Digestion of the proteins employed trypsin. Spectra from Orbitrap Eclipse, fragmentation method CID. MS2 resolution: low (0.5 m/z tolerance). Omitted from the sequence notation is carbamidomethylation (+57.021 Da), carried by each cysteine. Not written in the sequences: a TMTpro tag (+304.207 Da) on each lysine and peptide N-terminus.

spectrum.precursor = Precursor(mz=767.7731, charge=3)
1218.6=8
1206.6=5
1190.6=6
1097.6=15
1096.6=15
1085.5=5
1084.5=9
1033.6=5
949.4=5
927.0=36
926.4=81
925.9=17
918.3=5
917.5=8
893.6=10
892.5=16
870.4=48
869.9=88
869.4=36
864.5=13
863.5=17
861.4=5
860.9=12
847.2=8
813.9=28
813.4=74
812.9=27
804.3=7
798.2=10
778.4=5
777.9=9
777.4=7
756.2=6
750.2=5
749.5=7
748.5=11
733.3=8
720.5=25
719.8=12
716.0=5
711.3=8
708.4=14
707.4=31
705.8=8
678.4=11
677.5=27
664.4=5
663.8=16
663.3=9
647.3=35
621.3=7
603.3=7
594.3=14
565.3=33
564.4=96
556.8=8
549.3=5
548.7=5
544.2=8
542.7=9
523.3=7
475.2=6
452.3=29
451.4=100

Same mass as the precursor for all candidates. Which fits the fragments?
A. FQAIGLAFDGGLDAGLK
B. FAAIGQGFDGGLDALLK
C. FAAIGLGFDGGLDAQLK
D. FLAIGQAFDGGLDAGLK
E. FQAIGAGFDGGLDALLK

FAAIGQGFDGGLDALLK, choice B.

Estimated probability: 99%
Assigned peaks:
451.4,y1
564.4,y2
677.5,y3
748.5,y4
863.5,y5
1033.6,y7
603.3,y9++
705.8,y11++
798.2,y13++
523.3,b2
594.3,b3
707.4,b4
892.5,b6
949.4,b7
1096.6,b8
548.7,b8++
663.8,b11++
719.8,b12++
777.9,b13++
813.4,b14++
869.9,b15++
926.4,b16++
565.3,y2 iso1
678.4,y3 iso1
708.4,b4 iso1
893.6,b6 iso1